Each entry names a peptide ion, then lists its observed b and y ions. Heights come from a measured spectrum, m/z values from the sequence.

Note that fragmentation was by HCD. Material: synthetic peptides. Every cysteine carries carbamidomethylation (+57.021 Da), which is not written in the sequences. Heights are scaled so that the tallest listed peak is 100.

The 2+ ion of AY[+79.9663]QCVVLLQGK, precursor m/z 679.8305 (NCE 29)
147.113 5 y1
204.134 43 y2
315.074 87 b2
332.193 48 y3
443.133 56 b3
445.277 65 y4
522.797 12 y9^2
558.361 87 y5
603.163 27 b4
657.429 100 y6
702.232 17 b5
756.498 53 y7
801.300 18 b6
914.384 13 b7
916.528 88 y8
1044.587 46 y9
1155.527 1 b9

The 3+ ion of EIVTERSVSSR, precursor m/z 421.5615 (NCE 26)
175.119 2 y1
243.134 3 b2
346.196 5 y6^2
349.183 7 y3
410.717 16 y7^2
461.241 100 y8^2
510.775 70 y9^2
535.283 2 y5
544.783 40 b10^2
567.317 2 y10^2

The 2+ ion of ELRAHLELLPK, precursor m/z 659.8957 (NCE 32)
147.113 11 y1
243.134 1 b2
244.166 100 y2
304.169 2 b5^2
357.250 7 y3
360.711 5 b6^2
399.235 2 b3
425.233 47 b7^2
470.334 3 y4
481.775 43 b8^2
538.317 5 b9^2
595.374 6 y10^2
607.331 6 b5
720.415 4 b6
849.458 18 b7
962.542 20 b8
1075.626 59 b9

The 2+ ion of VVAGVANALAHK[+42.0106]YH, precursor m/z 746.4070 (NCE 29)
156.077 70 y1
199.144 80 b2
270.181 25 b3
319.140 20 y2
327.203 91 b4
426.271 20 b5
489.246 31 y3
497.308 10 b6
533.775 26 y9^2
583.309 11 y10^2
611.820 37 y11^2
626.305 54 y4
647.339 97 y12^2
682.388 8 b8
696.873 18 y13^2
697.342 65 y5
810.426 41 y6
881.463 37 y7
995.506 56 y8
1066.543 100 y9
1165.611 7 y10
1173.674 6 b12
1222.633 30 y11
1293.670 44 y12
1336.737 9 b13

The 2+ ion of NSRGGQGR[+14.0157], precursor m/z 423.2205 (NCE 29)
189.135 36 y1
202.082 16 b2
246.156 9 y2
322.683 9 y6^2
358.183 28 b3
366.199 23 y7^2
374.215 3 y3
415.205 77 b4
431.236 15 y4
472.226 8 b5
488.258 97 y5
600.285 100 b6
657.306 37 b7

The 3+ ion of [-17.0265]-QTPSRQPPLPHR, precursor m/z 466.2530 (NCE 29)
175.119 9 y1
205.119 15 y3^2
213.087 3 b2
310.187 2 y5^2
312.178 5 y2
341.169 27 b6^2
358.714 16 y6^2
389.696 20 b7^2
409.231 100 y3
438.222 5 b8^2
500.794 2 y8^2
522.315 9 y4
544.310 5 y9^2
553.273 13 b5
592.836 15 y10^2
619.367 33 y5
681.331 68 b6
716.420 6 y6
988.521 4 b9

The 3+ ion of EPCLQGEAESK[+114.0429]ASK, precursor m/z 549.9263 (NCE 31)
147.113 35 y1
227.103 6 b2
234.145 26 y2
305.182 34 y3
317.680 9 y5^2
417.719 21 y7^2
500.217 7 b4
510.751 27 y9^2
547.320 27 y4
574.781 27 y10^2
628.276 5 b5
631.323 26 y11^2
634.352 100 y5
685.297 20 b6
711.338 22 y12^2
763.394 65 y6
814.340 9 b7
834.432 64 y7
963.474 12 y8
1020.496 44 y9

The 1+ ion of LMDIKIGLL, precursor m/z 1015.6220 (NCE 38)
245.132 24 b2
360.159 100 b3
473.243 4 b4
543.386 5 y5
601.338 3 b5
714.422 6 b6
771.443 3 b7

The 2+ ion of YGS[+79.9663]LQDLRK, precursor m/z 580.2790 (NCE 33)
147.113 11 y1
221.092 18 b2
303.214 15 y2
330.195 6 y5^2
386.737 16 y6^2
388.090 11 b3
416.298 77 y3
470.237 5 y7^2
659.383 100 y5
772.468 47 y6